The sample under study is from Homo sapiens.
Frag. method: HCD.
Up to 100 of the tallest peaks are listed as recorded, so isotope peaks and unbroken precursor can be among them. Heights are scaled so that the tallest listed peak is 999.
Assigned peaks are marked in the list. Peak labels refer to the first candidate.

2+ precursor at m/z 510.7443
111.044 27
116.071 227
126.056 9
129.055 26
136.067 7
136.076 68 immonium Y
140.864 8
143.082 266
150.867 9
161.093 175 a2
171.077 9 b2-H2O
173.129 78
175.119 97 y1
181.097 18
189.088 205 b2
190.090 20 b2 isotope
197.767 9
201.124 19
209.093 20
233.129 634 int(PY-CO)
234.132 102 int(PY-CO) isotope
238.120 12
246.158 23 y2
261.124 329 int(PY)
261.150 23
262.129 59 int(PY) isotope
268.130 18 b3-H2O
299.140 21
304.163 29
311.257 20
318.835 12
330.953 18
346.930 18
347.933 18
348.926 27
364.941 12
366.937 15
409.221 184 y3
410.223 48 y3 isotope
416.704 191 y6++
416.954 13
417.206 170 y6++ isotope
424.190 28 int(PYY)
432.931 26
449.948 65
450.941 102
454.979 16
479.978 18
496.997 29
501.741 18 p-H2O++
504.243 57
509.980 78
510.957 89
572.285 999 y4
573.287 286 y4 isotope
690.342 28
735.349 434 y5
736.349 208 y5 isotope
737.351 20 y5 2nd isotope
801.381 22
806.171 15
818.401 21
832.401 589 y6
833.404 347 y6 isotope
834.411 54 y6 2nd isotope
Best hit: STPYYYAR - almost certain
PTMs: none | Error: +2.7 ppm | Intensity explained: 78% | Cleavages seen: 6 of 7 | From protein: Gamma-tubulin complex component 3 (TUBGCP3, Q96CW5) | Precursor neutral mass: 1019.474 Da